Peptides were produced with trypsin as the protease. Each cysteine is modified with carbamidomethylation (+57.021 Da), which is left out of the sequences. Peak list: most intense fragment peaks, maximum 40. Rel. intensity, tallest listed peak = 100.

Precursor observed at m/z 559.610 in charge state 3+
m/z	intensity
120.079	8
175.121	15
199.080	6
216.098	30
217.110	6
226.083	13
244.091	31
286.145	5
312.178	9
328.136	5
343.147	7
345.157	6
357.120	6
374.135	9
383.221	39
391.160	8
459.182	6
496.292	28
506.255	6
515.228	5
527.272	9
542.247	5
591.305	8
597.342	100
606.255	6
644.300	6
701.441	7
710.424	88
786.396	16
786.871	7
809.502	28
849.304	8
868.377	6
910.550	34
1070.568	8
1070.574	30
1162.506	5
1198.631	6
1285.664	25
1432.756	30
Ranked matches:
- NEFSQCTVITIAHR selected as M+1, probability 0.90
Calculated monoisotopic mass: 1674.8148 Da
Backbone bonds with an ion: 12 of 13
Fragment matches: [(120.079, "imm(F)"), (175.121, "y1"), (216.098, "a2"), (226.083, "b2-H2O"), (244.091, "b2"), (312.178, "y2"), (374.135, "b3-NH3"), (383.221, "y3"), (391.160, "b3"), (496.292, "y4"), (527.272, "y9-NH3 2+"), (591.305, "y10-NH3 2+"), (597.342, "y5"), (606.255, "b5"), (710.424, "y6"), (809.502, "y7"), (849.304, "b7-H2O"), (910.550, "y8"), (1070.574, "y9"), (1162.506, "b10-H2O"), (1198.631, "y10"), (1285.664, "y11"), (1432.756, "y12")]